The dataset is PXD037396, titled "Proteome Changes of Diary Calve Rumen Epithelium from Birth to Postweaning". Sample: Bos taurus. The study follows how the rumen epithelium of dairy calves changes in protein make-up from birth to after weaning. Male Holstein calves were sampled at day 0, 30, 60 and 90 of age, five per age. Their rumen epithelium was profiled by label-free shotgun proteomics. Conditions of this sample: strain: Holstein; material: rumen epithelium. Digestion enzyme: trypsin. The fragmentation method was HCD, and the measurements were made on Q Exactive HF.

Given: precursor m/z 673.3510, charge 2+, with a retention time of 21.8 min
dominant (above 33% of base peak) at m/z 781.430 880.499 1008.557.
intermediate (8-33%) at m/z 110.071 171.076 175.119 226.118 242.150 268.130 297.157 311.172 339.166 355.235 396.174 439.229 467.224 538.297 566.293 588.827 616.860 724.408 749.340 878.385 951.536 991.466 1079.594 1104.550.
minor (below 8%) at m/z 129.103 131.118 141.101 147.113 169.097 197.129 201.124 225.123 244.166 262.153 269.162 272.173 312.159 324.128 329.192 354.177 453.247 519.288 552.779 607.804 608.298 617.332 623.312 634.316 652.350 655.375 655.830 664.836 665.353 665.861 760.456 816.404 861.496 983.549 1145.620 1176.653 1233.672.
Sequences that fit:
1. LQLLEDDKESR (confident)
Modified residues: none
Elemental formula: C56H96N16O22
Calculated mass: 1344.6885 Da
Precursor error: -0.8 ppm
Explained intensity: 22%
Taxon: Bos taurus
What each peak is: y1 (175.119); b2-NH3 (225.123); b2 (242.150); y2 (262.153); b3 (355.235); y4 (519.288); y9^2 (552.779); y10-H2O^2 (607.804); y10-NH3^2 (608.298); y5 (634.316); prec-NH3^2 (664.836); y6 (749.340); y7 (878.385); y8 (991.466); y9 (1104.550)